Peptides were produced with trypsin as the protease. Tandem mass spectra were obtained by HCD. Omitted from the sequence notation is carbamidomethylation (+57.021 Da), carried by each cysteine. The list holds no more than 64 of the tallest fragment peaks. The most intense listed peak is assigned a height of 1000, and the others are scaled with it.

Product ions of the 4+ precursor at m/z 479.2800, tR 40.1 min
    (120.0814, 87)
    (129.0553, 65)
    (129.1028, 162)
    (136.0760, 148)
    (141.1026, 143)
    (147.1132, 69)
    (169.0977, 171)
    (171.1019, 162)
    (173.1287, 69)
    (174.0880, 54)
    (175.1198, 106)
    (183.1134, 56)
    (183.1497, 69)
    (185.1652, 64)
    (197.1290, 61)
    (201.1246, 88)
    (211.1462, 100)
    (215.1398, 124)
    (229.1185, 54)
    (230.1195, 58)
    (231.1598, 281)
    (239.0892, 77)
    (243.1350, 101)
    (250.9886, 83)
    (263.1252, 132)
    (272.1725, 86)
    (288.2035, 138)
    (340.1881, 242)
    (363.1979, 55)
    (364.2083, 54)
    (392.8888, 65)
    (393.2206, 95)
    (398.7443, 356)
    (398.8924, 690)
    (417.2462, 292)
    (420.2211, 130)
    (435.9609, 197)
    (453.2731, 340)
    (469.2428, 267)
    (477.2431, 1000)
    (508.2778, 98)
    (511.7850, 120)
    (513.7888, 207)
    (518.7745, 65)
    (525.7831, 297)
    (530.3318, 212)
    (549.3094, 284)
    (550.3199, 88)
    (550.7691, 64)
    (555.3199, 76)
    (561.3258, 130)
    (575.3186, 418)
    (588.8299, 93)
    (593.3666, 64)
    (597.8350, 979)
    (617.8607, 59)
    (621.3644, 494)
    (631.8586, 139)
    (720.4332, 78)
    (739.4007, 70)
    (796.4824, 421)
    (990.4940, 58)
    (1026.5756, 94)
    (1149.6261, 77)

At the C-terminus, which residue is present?
It is arginine (R).

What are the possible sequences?
1) PLELPAVPATEPGNKKPR | probable, 90%

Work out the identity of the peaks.
141.1026,int(PA-CO)
169.0977,int(PA)
175.1198,y1
183.1497,a2
197.1290,int(VP)
211.1462,b2
215.1398,int(LE-CO)
243.1350,int(LE)
272.1725,y2
340.1881,b3
398.7443,y7++
398.8924,y11+++
453.2731,b4
513.7888,y9++
549.3094,y10++
588.8299,y11-H2O++
593.3666,a6
597.8350,y11++
621.3644,b6
720.4332,b7
796.4824,y7
1026.5756,y9

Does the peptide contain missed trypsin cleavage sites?
Missed after K15; count 1.

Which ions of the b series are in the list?
b2, b3, b4, b6 and b7.

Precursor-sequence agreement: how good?
Since the calculated m/z is 479.2756, the error works out to +9.1 ppm.